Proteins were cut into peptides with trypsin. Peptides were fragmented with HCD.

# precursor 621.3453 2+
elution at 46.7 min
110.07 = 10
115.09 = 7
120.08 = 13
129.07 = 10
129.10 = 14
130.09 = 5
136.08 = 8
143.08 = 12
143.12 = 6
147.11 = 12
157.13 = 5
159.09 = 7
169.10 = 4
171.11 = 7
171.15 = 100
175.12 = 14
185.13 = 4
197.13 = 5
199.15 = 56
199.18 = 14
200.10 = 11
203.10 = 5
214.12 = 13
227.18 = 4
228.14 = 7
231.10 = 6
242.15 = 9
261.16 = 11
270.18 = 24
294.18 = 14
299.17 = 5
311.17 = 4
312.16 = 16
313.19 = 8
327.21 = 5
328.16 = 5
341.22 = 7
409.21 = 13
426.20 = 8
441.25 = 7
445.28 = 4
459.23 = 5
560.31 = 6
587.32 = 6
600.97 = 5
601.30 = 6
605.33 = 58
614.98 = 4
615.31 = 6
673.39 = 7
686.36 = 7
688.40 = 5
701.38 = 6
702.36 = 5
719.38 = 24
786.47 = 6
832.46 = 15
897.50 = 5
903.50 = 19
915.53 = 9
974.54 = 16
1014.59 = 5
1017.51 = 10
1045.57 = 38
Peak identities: 129.07 = b2, 129.10 = y1-18, 130.09 = y1-17, 147.11 = y1, 200.10 = b3, 261.16 = y2, 328.16 = b4, 445.28 = y4, 560.31 = y5, 673.39 = y6, 786.47 = y7, 897.50 = y8-17
Top hit: GAAQQLLDAINK - fairly high
Modifications: none; Molecular formula: C53H92N16O18; Intensity explained: 12%; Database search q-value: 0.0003; Observed mass: 1240.676 Da; Residues whose order the peaks leave open: G1-A2, A9-I10